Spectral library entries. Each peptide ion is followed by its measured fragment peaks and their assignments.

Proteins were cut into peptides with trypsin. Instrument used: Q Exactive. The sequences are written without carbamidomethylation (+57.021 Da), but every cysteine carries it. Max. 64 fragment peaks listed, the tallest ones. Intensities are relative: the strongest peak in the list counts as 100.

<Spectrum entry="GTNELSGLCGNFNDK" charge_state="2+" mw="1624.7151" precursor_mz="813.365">
<masses>113.742 113.745 113.748 121.417 129.103 129.409 130.087 136.076 141.066 141.900 147.113 150.013 159.076 166.585 172.072 172.298 175.148 186.076 194.150 196.450 202.083 211.461 215.140 216.098 217.475 218.001 226.083 240.645 242.824 244.093 251.857 254.105 255.109 261.550 273.120 292.990 324.289 330.902 332.102 345.141 357.177 376.184 384.151 385.136 402.162 462.198 470.224 523.251 546.232 637.294 694.315 735.365 775.660 799.620 820.410 854.348 996.542 1024.452 1094.460 1095.375 1111.484 1139.226 1224.566 1287.549</masses>
<heights>25 8 6 6 22 6 9 11 28 6 8 6 6 7 7 9 6 6 7 6 5 5 10 31 6 6 22 7 6 48 6 6 26 6 8 7 8 6 8 7 11 26 12 14 23 8 14 26 6 8 43 7 6 7 6 43 8 57 7 8 100 7 11 6</heights>
<annotation>"" "" "" "" "y1-H2O" "" "y1-NH3" "" "b2-H2O" "" "y1" "" "b2" "" "GN internal" "" "" "" "" "" "" "" "" "TN internal" "" "" "NE-H2O internal" "" "" "NE internal" "" "" "b3-H2O" "" "b3" "" "" "" "CGN internal" "TNE internal" "NEL internal" "y3" "b4-H2O" "b4-NH3" "b4" "" "" "y4" "" "y5" "y6" "" "" "" "" "y7" "" "y9" "y10-NH3" "" "y10" "" "y11" ""</annotation>
</Spectrum>
Conf.: very high

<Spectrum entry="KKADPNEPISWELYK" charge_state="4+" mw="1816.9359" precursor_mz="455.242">
<masses>128.071 129.103 130.065 130.087 132.081 133.061 136.076 143.118 147.113 155.082 159.092 170.060 171.113 175.119 177.102 183.150 187.087 189.069 195.077 197.129 199.181 200.140 201.123 204.134 211.144 212.103 215.139 227.103 228.134 243.134 244.046 246.124 249.160 250.118 269.088 274.119 310.176 316.130 337.151 341.146 355.162 392.203 403.161 414.271 423.260 426.235 437.215 438.198 443.261 516.246 527.356 534.293 535.273 550.299 552.304 637.330 654.358 666.314 737.401 738.380 738.407 778.446 783.401 825.415</masses>
<heights>14 86 50 38 25 13 58 36 83 9 100 19 10 11 8 33 19 13 9 12 9 17 12 8 10 31 10 38 8 12 10 30 16 8 8 34 72 14 20 20 19 9 32 52 37 9 8 17 26 9 24 18 12 9 42 10 15 8 9 12 12 15 19 47</heights>
<annotation>"" "b2(2+)" "" "y1-NH3" "" "" "Y immonium" "" "y1" "" "W immonium" "" "" "" "" "PI-CO internal" "" "" "" "" "" "KA internal" "IS internal" "" "PI internal" "PN internal" "EL-CO internal" "EP internal" "" "EL internal" "" "SW-CO internal" "" "" "" "SW internal" "y2" "WE internal" "" "PNE internal" "" "b7(2+)" "SWE internal" "" "y3" "b4-NH3" "" "PNEP internal" "b4" "ISWE internal" "" "y4-H2O" "y4-NH3" "" "y4" "b6-NH3" "b6" "" "" "y5" "" "" "b7" "y6"</annotation>
</Spectrum>
Conf.: very high

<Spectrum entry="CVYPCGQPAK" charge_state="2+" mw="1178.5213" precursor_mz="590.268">
<masses>84.045 84.082 86.097 92.137 100.751 102.056 104.053 105.705 113.738 113.740 120.081 129.103 129.408 130.087 133.043 136.076 141.102 147.113 158.579 160.951 161.093 162.545 169.098 171.077 172.163 172.293 173.946 181.098 189.087 204.017 204.023 204.029 204.033 204.037 204.041 213.088 215.085 230.298 232.112 234.145 256.112 258.091 260.107 280.758 292.130 301.760 304.162 304.330 315.203 332.139 355.748 356.616 423.171 443.172 460.241 475.289 500.284 606.234 630.284 660.318 757.368 886.454 887.456 920.430</masses>
<heights>2 10 12 2 3 3 2 2 2 2 3 16 2 8 12 33 12 9 2 2 3 2 14 4 2 3 2 9 4 5 32 5 8 4 4 2 3 2 100 3 2 8 41 2 3 2 3 6 13 2 2 2 3 14 9 2 4 3 2 4 35 2 2 13</heights>
<annotation>"Q-NH3 immonium" "K-NH3 immonium" "" "" "" "" "" "" "" "" "" "y1-H2O" "" "y1-NH3" "a1" "Y immonium" "PA-CO internal" "y1" "" "" "" "" "PA internal" "" "" "" "" "" "" "" "" "" "" "" "" "" "" "" "a2" "" "" "PC internal" "b2" "" "" "" "" "" "y3" "" "" "" "b3" "PCGQ internal" "" "" "y5" "" "" "y6" "y7" "" "" "y8"</annotation>
</Spectrum>
Conf.: very high

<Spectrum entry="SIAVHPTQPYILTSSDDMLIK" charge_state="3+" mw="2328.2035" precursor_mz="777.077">
<masses>171.077 171.255 172.297 173.129 178.053 183.150 187.144 197.129 199.180 201.123 204.769 215.139 233.129 234.203 235.120 242.150 244.093 245.132 260.197 261.124 272.161 277.118 279.134 308.171 318.093 319.165 327.167 343.234 373.281 374.208 408.722 454.245 471.271 499.267 504.322 508.289 559.289 562.218 594.594 619.348 631.239 634.331 649.248 732.288 750.298 762.327 816.436 821.407 834.448 866.451 908.441 980.215 1009.487 1019.554 1037.522 1066.576 1094.563 1095.358 1104.561 1122.573 1207.643 1327.981 1422.449 1946.667</masses>
<heights>7 6 6 65 6 9 18 8 5 32 68 19 80 5 9 22 6 8 25 29 18 5 22 7 5 5 6 10 24 22 5 5 19 9 23 41 10 9 5 9 6 9 9 7 10 6 20 27 100 7 59 5 59 5 20 8 55 5 10 47 27 5 5 5</heights>
<annotation>"" "" "" "a2" "" "" "y3(2+)" "LT-H2O internal" "" "b2" "" "LT internal" "PY-CO internal" "" "HP internal" "" "" "ML internal" "y2" "PY internal" "b3" "" "" "AVH internal" "SDD internal" "" "PTQ internal" "" "y3" "PYI internal" "b8-H2O(2+)" "" "" "" "y4" "b5" "" "" "" "y5" "" "" "" "" "" "" "b8-H2O" "y7" "b8" "" "y8" "" "y9" "" "" "a10" "b10" "" "y10-H2O" "y10" "b11" "" "" ""</annotation>
</Spectrum>
Conf.: very high

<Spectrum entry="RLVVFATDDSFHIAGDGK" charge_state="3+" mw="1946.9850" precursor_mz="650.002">
<masses>136.076 137.188 141.102 143.118 147.113 148.551 159.076 159.092 159.113 169.097 175.119 176.071 183.149 185.092 185.165 186.088 186.124 187.108 187.144 197.128 198.087 199.108 201.087 201.123 203.066 204.134 211.144 213.124 215.139 217.097 245.092 246.127 251.150 257.139 262.118 282.181 288.119 291.163 300.155 332.108 345.155 357.249 383.575 437.166 447.220 458.255 468.329 560.303 615.396 658.437 662.350 686.356 686.434 697.362 733.759 736.873 903.512 1017.535 1049.553 1086.559 1104.568 1251.634 1515.237 1617.502</masses>
<heights>65 7 7 10 57 8 8 11 8 8 58 7 12 8 32 11 29 13 14 11 8 8 8 24 9 100 11 8 15 29 11 11 10 8 45 7 8 8 8 10 8 43 7 7 57 8 33 13 28 8 9 8 23 27 9 13 8 35 7 9 11 40 8 9</heights>
<annotation>"" "" "" "" "y1" "" "" "" "" "" "" "" "" "" "" "" "y2-H2O" "y2-NH3" "" "" "" "" "" "" "" "y2" "" "" "" "" "" "" "" "" "" "" "ATD internal" "" "" "TDD internal" "" "" "" "" "y5" "" "b4" "y6" "b5" "a6" "" "" "b6" "y7" "" "" "" "b9" "" "b10-H2O" "b10" "b11" "" ""</annotation>
</Spectrum>
Conf.: very high